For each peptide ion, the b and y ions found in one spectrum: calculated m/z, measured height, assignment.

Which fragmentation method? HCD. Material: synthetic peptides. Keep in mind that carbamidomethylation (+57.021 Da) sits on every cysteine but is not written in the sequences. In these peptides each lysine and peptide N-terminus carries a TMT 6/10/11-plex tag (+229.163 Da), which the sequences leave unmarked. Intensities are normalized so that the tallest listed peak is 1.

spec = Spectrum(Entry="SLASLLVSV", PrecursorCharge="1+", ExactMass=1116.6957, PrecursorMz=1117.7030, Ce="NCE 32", ions={1000.624: (0.11, "b(8)"), 913.592: (0.48, "b(7)"), 814.524: (1.00, "b(6)"), 701.440: (0.75, "b(5)"), 588.355: (0.48, "b(4)"), 501.323: (0.29, "b(3)"), 430.286: (0.19, "b(2)"), 317.202: (0.13, "b(1)")})

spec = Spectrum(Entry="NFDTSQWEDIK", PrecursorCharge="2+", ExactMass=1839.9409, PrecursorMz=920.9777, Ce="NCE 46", ions={1352.596: (0.01, "b(9)"), 922.447: (0.07, "b(6)"), 919.509: (0.02, "y(5)"), 794.388: (0.14, "b(5)"), 749.375: (0.03, "y(10)^2+"), 733.429: (0.04, "y(4)"), 707.356: (0.17, "b(4)"), 606.308: (1.00, "b(3)"), 604.387: (0.08, "y(3)"), 491.282: (0.24, "b(2)"), 489.360: (0.42, "y(2)"), 376.276: (0.50, "y(1)"), 344.213: (0.89, "b(1)")})

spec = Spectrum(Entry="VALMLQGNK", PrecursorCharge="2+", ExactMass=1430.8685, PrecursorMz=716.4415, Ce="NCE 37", ions={1103.644: (0.21, "y(8)"), 1056.607: (0.06, "b(8)"), 1032.607: (0.07, "y(7)"), 919.523: (0.13, "y(6)"), 885.543: (0.11, "b(6)"), 788.483: (0.14, "y(5)"), 757.484: (0.16, "b(5)"), 675.399: (0.18, "y(4)"), 644.400: (0.23, "b(4)"), 547.340: (0.24, "y(3)"), 513.360: (0.35, "b(3)"), 400.276: (0.30, "b(2)"), 376.276: (1.00, "y(1)"), 329.239: (0.27, "b(1)")})

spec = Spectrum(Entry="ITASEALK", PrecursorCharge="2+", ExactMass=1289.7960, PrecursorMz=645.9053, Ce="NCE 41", ions={948.556: (0.60, "y(7)"), 915.535: (0.25, "b(7)"), 847.509: (0.27, "y(6)"), 802.451: (0.60, "b(6)"), 776.472: (0.34, "y(5)"), 731.414: (0.71, "b(5)"), 689.440: (0.19, "y(4)"), 602.371: (0.32, "b(4)"), 560.397: (0.59, "y(3)"), 515.339: (0.37, "b(3)"), 489.360: (0.46, "y(2)"), 444.302: (0.56, "b(2)"), 376.276: (1.00, "y(1)"), 343.254: (0.88, "b(1)")})

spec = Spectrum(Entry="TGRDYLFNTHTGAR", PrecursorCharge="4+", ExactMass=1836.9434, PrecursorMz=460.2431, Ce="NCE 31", ions={1196.626: (0.02, "b(8)"), 1082.583: (0.02, "b(7)"), 935.515: (0.02, "b(6)"), 903.443: (0.02, "y(8)"), 756.375: (0.05, "y(7)"), 717.870: (0.02, "b(10)^2+"), 649.341: (0.48, "b(9)^2+"), 642.332: (0.17, "y(6)"), 598.817: (0.82, "b(8)^2+"), 590.299: (0.03, "y(10)^2+"), 555.284: (0.06, "b(13)^3+"), 541.795: (0.35, "b(7)^2+"), 541.284: (0.28, "y(5)"), 531.605: (0.02, "b(12)^3+"), 512.598: (0.07, "b(11)^3+"), 508.767: (0.04, "y(9)^2+"), 478.916: (0.06, "b(10)^3+"), 468.261: (0.30, "b(6)^2+"), 452.225: (0.07, "y(8)^2+"), 411.719: (0.09, "b(5)^2+"), 404.225: (1.00, "y(4)"), 378.691: (0.03, "y(7)^2+"), 330.187: (0.17, "b(4)^2+"), 321.670: (0.05, "y(6)^2+"), 303.178: (0.32, "y(3)"), 272.674: (0.04, "b(3)^2+"), 271.146: (0.18, "y(5)^2+"), 246.156: (0.02, "y(2)"), 175.119: (0.12, "y(1)")})

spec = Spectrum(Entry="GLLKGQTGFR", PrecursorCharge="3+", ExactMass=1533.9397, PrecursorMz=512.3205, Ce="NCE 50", ions={1022.594: (0.03, "y(7)"), 665.337: (0.22, "y(6)"), 608.315: (0.04, "y(5)"), 578.876: (0.01, "b(7)^2+"), 528.352: (0.16, "b(6)^2+"), 513.360: (0.42, "b(3)"), 511.801: (0.01, "y(7)^2+"), 480.257: (0.12, "y(4)"), 464.323: (0.21, "b(5)^2+"), 435.812: (0.34, "b(4)^2+"), 400.276: (1.00, "b(2)"), 379.209: (0.17, "y(3)"), 322.187: (0.07, "y(2)"), 287.192: (0.75, "b(1)"), 175.119: (0.91, "y(1)")})

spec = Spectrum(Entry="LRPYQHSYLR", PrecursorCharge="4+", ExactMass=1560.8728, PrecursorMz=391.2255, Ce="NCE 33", ions={887.530: (0.09, "b(5)"), 803.416: (0.02, "y(6)"), 759.471: (0.04, "b(4)"), 675.357: (0.07, "y(5)"), 556.314: (0.09, "b(7)^2+"), 538.298: (0.87, "y(4)"), 512.798: (0.21, "b(6)^2+"), 463.261: (0.06, "b(9)^3+"), 451.266: (0.68, "y(3)"), 444.269: (1.00, "b(5)^2+"), 380.239: (0.28, "b(4)^2+"), 371.212: (0.10, "b(7)^3+"), 343.254: (0.12, "b(1)"), 342.201: (0.05, "b(6)^3+"), 338.182: (0.10, "y(5)^2+"), 298.708: (0.02, "b(3)^2+"), 288.203: (0.58, "y(2)"), 269.653: (0.02, "y(4)^2+"), 250.181: (0.18, "b(2)^2+"), 226.137: (0.02, "y(3)^2+"), 175.119: (0.52, "y(1)")})